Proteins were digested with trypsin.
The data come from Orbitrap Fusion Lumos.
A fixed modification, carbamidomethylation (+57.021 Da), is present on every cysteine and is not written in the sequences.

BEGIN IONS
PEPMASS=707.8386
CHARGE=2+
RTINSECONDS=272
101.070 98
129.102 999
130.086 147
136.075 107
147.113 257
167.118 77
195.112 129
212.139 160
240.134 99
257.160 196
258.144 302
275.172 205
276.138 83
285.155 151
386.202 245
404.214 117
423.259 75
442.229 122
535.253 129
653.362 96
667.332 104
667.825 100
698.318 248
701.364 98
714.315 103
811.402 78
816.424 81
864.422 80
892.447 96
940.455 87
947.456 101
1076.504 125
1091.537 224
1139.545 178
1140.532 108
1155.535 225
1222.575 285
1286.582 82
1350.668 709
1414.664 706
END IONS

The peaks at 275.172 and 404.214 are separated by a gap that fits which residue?
The step is 129.042; glutamate (E) has residue mass 129.043 and matches it.

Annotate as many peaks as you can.
mz,ion
129.102,y1-H2O
1414.664,precursor
258.144,y2-NH3
1222.575,y10-CH4SO
147.113,y1
698.318,y5
386.202,y3-H2O
275.172,y2
257.160,y2-H2O
1139.545,y9
212.139,b2-CH4SO
130.086,y1-NH3
535.253,y4
1076.504,b9-CH4SO
442.229,int AQEL
404.214,y3
136.075,imm(Y)
101.070,imm(Q)
653.362,b6-CH4SO
940.455,y7
276.138,b2
1286.582,y10
816.424,b7-CH4SO
811.402,y6

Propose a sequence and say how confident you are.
{"KM[Oxidation]AQELYMEQK": "confident, 99%"}

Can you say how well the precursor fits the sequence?
Against the calculated m/z of 707.8389, the error is -0.4 ppm.

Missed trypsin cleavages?
Missed cleavage count: 1; located after K1.

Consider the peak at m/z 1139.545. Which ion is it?
For m/z 1139.545, the assignment is y9: the last 9 residues (AQELYMEQK), charge 1+.

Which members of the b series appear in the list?
b2.